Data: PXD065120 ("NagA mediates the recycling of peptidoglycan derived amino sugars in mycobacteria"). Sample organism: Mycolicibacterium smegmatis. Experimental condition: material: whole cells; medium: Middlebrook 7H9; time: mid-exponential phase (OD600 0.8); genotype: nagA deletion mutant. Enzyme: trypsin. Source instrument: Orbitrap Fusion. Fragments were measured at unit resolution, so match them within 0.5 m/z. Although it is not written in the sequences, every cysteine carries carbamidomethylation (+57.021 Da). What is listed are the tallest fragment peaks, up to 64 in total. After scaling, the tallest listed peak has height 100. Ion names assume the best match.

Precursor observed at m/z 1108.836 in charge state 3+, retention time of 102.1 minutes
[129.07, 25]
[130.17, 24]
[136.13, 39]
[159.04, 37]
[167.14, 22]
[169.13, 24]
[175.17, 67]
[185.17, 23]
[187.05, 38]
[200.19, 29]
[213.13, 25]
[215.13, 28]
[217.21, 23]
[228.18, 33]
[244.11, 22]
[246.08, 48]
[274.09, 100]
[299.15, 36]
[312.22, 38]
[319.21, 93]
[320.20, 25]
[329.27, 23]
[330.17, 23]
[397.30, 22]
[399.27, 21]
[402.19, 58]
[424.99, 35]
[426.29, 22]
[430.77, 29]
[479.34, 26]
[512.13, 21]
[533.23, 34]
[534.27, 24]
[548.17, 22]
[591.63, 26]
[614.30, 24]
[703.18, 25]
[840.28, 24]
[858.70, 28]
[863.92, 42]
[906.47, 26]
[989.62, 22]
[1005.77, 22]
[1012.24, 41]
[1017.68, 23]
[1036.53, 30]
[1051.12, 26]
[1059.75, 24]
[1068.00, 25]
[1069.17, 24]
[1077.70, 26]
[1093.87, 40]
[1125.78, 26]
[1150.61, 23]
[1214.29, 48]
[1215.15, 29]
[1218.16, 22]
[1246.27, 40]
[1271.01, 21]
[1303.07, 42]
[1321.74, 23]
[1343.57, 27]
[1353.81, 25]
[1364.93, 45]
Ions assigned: 175.17 -> y1 +R, 319.21 -> y3 +GS, 840.28 -> y8, 863.92 -> y15++, 1068.00 -> y18++ +FNM(ox), 1125.78 -> y19++ +D, 1246.27 -> y21++ +QL, 1303.07 -> y22++ +I, 274.09 -> b2 +SW, 402.19 -> b3 +Q, 533.23 -> b4 +M, 244.11 -> y2-H2O, 246.08 -> a2, 136.13 -> imm Y, 159.04 -> imm W
Assignment: SWQMSTIQLDFNM(ox)PDRFELEYTAADGSR, good
Modified residues: oxidation on M13 | Chemical formula: C144H214N38O49S2 | Calculated mass: 3323.4863 Da | Neutral mass: 3323.486 Da | Order taken from the database: S1-W2, S5-T6, Q8-L9, F11-M13, P14-E20, Y21-D25, G26-S27